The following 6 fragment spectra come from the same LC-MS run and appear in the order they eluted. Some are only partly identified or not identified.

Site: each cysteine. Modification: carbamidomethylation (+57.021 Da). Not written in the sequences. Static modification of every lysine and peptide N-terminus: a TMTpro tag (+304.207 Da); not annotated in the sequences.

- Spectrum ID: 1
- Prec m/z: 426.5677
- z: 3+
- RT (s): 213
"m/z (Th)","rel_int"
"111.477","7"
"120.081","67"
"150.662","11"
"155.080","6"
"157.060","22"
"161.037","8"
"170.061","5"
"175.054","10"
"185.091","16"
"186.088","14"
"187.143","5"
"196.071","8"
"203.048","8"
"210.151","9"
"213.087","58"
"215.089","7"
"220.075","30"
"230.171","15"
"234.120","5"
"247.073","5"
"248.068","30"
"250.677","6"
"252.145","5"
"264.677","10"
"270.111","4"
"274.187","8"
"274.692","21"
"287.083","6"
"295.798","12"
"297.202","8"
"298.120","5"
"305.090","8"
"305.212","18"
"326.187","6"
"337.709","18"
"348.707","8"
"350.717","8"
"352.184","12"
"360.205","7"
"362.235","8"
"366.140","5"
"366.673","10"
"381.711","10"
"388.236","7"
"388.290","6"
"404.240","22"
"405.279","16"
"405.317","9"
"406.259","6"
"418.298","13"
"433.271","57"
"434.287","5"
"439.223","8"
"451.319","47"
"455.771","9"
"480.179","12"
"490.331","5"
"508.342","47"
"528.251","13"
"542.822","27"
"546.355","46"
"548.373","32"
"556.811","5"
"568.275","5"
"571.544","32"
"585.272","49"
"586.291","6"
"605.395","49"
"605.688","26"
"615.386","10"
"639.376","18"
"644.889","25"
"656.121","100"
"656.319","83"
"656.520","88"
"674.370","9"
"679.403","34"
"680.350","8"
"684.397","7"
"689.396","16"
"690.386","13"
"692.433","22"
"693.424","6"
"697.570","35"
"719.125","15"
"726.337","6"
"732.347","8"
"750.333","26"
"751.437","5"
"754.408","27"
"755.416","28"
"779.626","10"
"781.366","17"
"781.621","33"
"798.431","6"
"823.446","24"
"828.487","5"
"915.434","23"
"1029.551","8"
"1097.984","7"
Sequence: GALFGAN[Ammonia-loss]ANR (prob. 45%) or GALFGANAN[Ammonia-loss]R (prob. 15%)
The site of the modification is ambiguous.
Labelled peaks, taking the likeliest candidate: 120.08 (imm F), 305.21 (tag ion), 362.24 (b_1), 366.67 (y_7++), 405.28 (a_2), 433.27 (b_2), 528.25 (y_5), 546.36 (b_3), 585.27 (y_6), 693.42 (b_4), 732.35 (y_7)

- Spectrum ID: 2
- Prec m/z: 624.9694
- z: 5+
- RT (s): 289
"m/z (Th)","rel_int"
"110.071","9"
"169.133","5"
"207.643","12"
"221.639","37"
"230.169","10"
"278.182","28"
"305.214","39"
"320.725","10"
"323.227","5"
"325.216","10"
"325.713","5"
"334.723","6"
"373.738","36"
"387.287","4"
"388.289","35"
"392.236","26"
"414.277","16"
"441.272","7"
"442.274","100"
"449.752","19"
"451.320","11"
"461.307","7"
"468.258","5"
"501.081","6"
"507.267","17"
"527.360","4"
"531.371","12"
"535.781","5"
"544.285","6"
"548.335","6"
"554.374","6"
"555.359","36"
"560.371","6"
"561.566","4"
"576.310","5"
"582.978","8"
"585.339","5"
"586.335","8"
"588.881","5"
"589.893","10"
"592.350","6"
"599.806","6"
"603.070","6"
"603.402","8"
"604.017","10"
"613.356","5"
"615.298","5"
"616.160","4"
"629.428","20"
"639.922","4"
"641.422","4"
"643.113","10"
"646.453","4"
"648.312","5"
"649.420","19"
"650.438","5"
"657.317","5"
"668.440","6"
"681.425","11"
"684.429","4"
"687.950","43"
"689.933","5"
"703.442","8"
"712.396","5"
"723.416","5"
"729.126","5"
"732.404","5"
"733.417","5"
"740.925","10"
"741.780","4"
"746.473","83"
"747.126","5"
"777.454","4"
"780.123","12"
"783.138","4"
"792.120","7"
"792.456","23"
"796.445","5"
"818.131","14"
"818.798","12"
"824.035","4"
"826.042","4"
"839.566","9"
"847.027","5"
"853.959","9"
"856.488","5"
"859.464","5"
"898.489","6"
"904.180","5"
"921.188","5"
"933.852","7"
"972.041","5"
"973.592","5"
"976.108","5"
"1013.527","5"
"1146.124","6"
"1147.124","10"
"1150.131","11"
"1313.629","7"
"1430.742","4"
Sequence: HLLDDN[Deamidated]GQDKPVKPPTK picked at isotope +1 (prob. 90%)
Labelled peaks: 110.07 (imm H), 221.64 (b_1++), 278.18 (b_2++), 305.21 (tag ion), 325.22 (y_3++), 325.71 (b_3-H2O++), 334.72 (b_3++), 373.74 (y_4++), 392.24 (b_4++), 414.28 (a_1), 442.27 (b_1), 449.75 (b_5++), 451.32 (y_1), 507.27 (b_6++), 527.36 (a_2), 535.78 (b_7++), 548.34 (int(DK)), 555.36 (b_2), 589.89 (y_5++), 599.81 (b_8++), 603.07 (y_8+++), 603.40 (y_8+++ M+1), 629.43 (int(KPV)), 641.42 (y_9+++), 648.31 (b_9-H2O++), 649.42 (y_3), 650.44 (b_3-H2O), 657.32 (b_9++), 668.44 (b_3), 687.95 (y_7++), 733.42 (int(GQDK)), 746.47 (y_4), 792.12 (b_13+++), 792.46 (b_13+++ M+1), 818.13 (y_14+++), 898.49 (b_5), 1013.53 (b_6), 1313.63 (b_9)

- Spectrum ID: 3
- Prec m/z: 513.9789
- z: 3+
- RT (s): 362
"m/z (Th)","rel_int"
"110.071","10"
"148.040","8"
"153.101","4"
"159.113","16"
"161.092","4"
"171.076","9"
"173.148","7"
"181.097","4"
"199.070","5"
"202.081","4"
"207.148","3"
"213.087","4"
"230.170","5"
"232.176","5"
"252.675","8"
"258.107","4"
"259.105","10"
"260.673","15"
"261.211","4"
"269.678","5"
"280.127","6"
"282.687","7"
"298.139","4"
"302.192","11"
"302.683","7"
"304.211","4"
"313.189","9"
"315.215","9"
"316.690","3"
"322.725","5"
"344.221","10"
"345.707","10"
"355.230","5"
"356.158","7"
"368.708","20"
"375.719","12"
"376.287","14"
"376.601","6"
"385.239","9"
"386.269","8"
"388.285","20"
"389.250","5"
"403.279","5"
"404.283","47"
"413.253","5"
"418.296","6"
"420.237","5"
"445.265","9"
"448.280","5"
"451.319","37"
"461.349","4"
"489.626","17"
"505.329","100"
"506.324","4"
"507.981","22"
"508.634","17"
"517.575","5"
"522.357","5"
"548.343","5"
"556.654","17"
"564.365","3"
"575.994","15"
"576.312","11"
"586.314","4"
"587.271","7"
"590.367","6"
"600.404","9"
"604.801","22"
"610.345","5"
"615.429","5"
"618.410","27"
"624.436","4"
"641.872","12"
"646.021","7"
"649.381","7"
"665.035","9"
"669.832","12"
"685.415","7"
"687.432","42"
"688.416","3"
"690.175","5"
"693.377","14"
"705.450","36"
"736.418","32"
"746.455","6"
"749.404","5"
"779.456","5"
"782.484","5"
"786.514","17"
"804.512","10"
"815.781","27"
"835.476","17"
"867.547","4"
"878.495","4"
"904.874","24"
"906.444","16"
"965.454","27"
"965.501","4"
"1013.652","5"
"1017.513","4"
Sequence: VTISVDT[Dehydrated]SK (prob. 40%) or VTISVD[Dehydrated]TSK (prob. 25%) or VTISVDTS[Dehydrated]K (prob. 25%)
The site of the modification is ambiguous.
Labelled peaks, taking the likeliest candidate: 171.08 (int(T[Dehydrated]S)), 199.07 (int(DT[Dehydrated])), 260.67 (y_2-H2O++), 269.68 (y_2++), 280.13 (int(VDT[Dehydrated]-H2O)), 298.14 (int(VDT[Dehydrated])), 302.19 (y_3-H2O++), 302.68 (y_3-NH3++), 368.71 (y_4++), 376.29 (a_1), 404.28 (b_1), 451.32 (y_1), 505.33 (b_2), 507.98 (precursor-H2O+++), 600.40 (b_3-H2O), 618.41 (b_3), 687.43 (b_4-H2O), 705.45 (b_4), 736.42 (y_4), 786.51 (b_5-H2O), 804.51 (b_5), 835.48 (y_5)

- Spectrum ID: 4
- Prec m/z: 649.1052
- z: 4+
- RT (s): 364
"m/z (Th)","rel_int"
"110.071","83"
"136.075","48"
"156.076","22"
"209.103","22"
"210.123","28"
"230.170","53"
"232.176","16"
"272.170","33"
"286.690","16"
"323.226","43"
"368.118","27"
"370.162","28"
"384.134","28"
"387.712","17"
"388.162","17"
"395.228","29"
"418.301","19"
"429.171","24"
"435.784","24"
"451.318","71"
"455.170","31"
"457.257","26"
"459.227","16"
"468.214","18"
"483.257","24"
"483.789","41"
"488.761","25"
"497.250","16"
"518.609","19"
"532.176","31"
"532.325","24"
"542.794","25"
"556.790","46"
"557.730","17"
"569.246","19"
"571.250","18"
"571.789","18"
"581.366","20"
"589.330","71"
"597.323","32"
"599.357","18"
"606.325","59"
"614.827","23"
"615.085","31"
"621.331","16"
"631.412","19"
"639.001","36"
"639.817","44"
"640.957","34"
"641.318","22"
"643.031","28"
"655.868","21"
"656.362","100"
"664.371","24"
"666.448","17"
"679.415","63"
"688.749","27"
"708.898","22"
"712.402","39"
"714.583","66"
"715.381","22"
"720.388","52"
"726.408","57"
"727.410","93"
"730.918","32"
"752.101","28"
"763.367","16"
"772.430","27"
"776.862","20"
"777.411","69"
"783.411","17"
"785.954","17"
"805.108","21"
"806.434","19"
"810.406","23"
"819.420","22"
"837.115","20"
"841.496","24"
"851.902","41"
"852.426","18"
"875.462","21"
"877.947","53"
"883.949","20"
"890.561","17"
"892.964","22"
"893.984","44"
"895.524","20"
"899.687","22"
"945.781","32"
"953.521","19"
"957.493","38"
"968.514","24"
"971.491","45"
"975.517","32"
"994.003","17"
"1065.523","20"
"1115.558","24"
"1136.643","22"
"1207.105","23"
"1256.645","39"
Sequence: LYEQHHVVQDM[Oxidation]LVPMK picked at isotope +2 (prob. 98%)
Labelled peaks: 110.07 (imm H), 136.08 (imm Y), 418.30 (b_1), 451.32 (y_1), 518.61 (b_10+++), 556.79 (b_6++), 581.37 (b_2), 597.32 (b_7-H2O++), 606.33 (b_7++), 655.87 (b_8++), 679.42 (y_3), 777.41 (b_10++), 957.49 (b_5-H2O), 975.52 (b_5)

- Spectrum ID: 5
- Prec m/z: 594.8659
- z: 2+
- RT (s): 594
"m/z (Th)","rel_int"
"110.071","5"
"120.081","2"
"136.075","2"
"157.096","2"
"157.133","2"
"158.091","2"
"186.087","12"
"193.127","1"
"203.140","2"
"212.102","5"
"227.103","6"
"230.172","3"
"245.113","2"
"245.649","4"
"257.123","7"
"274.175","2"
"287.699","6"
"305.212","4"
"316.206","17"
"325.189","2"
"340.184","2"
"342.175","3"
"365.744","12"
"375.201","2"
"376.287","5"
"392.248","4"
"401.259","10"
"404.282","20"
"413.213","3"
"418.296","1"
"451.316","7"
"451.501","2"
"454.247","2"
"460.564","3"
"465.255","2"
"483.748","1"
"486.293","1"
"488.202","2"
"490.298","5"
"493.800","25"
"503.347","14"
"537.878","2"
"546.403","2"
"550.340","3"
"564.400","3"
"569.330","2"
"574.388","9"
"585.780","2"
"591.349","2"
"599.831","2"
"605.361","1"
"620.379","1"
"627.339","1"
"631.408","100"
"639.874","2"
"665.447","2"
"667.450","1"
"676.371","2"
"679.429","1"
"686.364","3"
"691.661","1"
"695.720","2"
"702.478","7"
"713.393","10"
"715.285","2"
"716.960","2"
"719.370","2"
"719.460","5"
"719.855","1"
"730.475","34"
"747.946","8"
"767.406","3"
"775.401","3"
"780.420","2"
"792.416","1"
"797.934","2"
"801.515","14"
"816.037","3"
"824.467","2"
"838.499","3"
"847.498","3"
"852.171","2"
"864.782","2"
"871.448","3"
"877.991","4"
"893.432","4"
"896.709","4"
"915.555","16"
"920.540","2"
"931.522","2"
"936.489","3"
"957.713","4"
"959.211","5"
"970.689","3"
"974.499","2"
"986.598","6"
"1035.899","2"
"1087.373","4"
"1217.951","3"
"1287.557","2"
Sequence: VVAGVANALA (prob. 99%)
Labelled peaks: 157.10 (int(GV)), 158.09 (int(AN-CO)), 186.09 (int(AN)), 203.14 (y_2), 257.12 (int(ANA)), 274.18 (y_3), 305.21 (tag ion), 342.18 (int(GVAN)), 376.29 (a_1), 404.28 (b_1), 503.35 (b_2), 574.39 (b_3), 631.41 (b_4), 702.48 (a_5), 730.48 (b_5), 801.52 (b_6), 915.56 (b_7), 986.60 (b_8)

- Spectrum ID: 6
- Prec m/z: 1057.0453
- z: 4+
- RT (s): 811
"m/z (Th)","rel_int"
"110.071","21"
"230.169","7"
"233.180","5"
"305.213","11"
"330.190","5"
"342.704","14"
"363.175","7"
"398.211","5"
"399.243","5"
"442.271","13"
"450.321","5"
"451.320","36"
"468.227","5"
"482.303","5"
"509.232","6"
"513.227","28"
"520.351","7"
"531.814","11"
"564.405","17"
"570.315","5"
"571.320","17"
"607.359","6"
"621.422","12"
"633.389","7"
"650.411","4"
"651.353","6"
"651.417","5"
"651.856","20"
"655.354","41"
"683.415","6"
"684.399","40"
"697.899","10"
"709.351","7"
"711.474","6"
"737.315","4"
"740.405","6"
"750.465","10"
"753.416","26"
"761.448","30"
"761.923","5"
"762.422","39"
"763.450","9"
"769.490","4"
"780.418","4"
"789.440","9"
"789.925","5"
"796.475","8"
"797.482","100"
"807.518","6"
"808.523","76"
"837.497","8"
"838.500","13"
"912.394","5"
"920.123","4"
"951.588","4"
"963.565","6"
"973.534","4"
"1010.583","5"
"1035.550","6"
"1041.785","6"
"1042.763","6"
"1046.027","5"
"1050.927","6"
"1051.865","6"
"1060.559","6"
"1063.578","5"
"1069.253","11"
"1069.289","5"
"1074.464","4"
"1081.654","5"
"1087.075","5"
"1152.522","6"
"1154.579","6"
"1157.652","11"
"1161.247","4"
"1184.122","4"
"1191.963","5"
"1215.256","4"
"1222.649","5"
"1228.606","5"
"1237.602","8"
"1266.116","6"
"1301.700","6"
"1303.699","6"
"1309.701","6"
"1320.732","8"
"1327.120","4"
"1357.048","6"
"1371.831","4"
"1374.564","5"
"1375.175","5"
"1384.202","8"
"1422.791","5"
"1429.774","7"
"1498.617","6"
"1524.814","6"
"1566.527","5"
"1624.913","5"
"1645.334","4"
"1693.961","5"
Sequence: HELLPSVNDITAVGPAHFYATNDHYFSDPFLK picked at isotope +1 (prob. 99%)
Labelled peaks: 110.07 (imm H), 305.21 (tag ion), 342.70 (b_3++), 363.18 (int(GPAH)), 399.24 (b_4++), 442.27 (b_1), 451.32 (y_1), 513.23 (int(PSVND)), 531.81 (b_7-H2O++), 564.41 (y_2), 570.32 (y_7-H2O++), 571.32 (b_2), 651.86 (y_8-H2O++), 655.35 (b_9++), 684.40 (b_3), 711.47 (y_3), 753.42 (b_11-H2O++), 762.42 (b_11++), 769.49 (a_4), 789.44 (b_12-NH3++), 797.48 (b_4), 808.52 (y_4), 963.57 (b_6-H2O), 1010.58 (y_6), 1157.65 (y_7), 1228.61 (y_18-H2O++), 1237.60 (y_18++), 1266.12 (y_19++), 1303.70 (y_8-NH3), 1309.70 (b_9), 1320.73 (y_8), 1384.20 (b_23++), 1422.79 (b_10), 1693.96 (b_13)

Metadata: Organism: Homo sapiens. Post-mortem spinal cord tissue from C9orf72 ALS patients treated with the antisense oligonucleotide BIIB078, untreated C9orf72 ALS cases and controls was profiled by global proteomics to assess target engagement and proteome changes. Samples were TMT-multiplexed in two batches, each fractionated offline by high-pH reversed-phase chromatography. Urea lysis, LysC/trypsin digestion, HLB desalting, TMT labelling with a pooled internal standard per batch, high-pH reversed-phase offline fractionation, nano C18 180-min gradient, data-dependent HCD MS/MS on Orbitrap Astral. Experimental condition: run type: fraction series; material: spinal cord tissue; extract: high-pH reversed-phase peptide fraction; fraction: 05. The sample was digested using trypsin. Instrument: Orbitrap Astral, HCD.